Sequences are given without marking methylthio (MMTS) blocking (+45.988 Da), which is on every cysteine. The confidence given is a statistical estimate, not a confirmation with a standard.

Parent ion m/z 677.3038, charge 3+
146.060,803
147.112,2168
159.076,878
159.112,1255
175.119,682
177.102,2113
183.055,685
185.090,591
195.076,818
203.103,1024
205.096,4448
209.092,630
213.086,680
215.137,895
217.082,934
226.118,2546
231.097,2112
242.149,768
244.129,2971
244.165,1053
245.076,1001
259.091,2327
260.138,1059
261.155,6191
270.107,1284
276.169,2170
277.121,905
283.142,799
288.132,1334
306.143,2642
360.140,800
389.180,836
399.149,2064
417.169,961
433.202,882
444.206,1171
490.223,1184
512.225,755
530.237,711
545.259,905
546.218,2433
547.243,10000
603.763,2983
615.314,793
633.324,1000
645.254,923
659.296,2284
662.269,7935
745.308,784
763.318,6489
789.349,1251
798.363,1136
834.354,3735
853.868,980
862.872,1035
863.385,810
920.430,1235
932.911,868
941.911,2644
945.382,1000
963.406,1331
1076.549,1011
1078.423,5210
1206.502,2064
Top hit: FGTEELFKDEATDGGGDNK
P(correct): 99%
Also possible: nothing close
PTMs: none | Precursor mass error: -0.8 ppm | Cleavages seen: 14 of 18 | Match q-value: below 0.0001 | Protein match: Chromodomain-helicase-DNA-binding protein 4 (CHD4, Q14839) | Neutral mass: 2028.890 Da | Order not shown by the fragments: E5-F7, D9-E10, G16-D17
Annotated peaks:
146.060,803 "n/a"
147.112,2168 "y1"
159.076,878 "int(GT)"
159.112,1255 "n/a"
175.119,682 "n/a"
177.102,2113 "a2"
183.055,685 "n/a"
185.090,591 "n/a"
195.076,818 "n/a"
203.103,1024 "int(TE-CO)"
205.096,4448 "b2"
209.092,630 "n/a"
213.086,680 "int(TE-H2O)"
215.137,895 "n/a"
217.082,934 "int(TD)"
226.118,2546 "n/a"
231.097,2112 "int(TE)"
242.149,768 "n/a"
244.129,2971 "y2-NH3"
244.165,1053 "n/a"
245.076,1001 "int(DE)"
259.091,2327 "int(EE)"
260.138,1059 "n/a"
261.155,6191 "y2"
270.107,1284 "n/a"
276.169,2170 "int(FK)"
277.121,905 "n/a"
283.142,799 "n/a"
288.132,1334 "b3-H2O"
306.143,2642 "b3"
360.140,800 "int(TEE)"
389.180,836 "n/a"
399.149,2064 "n/a"
417.169,961 "n/a"
433.202,882 "y4"
444.206,1171 "int(KDEA)"
490.223,1184 "y5"
512.225,755 "n/a"
530.237,711 "n/a"
545.259,905 "n/a"
546.218,2433 "b5-H2O"
547.243,10000 "y6"
603.763,2983 "y12²⁺"
615.314,793 "n/a"
633.324,1000 "n/a"
645.254,923 "n/a"
659.296,2284 "b6-H2O"
662.269,7935 "y7"
745.308,784 "y8-H2O"
763.318,6489 "y8"
789.349,1251 "y15-H2O²⁺"
798.363,1136 "y15²⁺"
834.354,3735 "y9"
853.868,980 "y16-H2O²⁺"
862.872,1035 "y16²⁺"
863.385,810 "n/a"
920.430,1235 "n/a"
932.911,868 "y18-H2O²⁺"
941.911,2644 "y18²⁺"
945.382,1000 "y10-H2O"
963.406,1331 "n/a"
1076.549,1011 "n/a"
1078.423,5210 "y11"
1206.502,2064 "n/a"

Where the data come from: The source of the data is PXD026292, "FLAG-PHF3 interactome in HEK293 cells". The sample was prepared from Homo sapiens. The sample: strain: HEK293T; material: cells (anti-FLAG immunoprecipitate); treatment: empty vector control; time: 48 h after transfection; extract: glycine eluate, trypsin digest. Peptides were generated by digestion with trypsin. These are HCD spectra acquired on Q Exactive.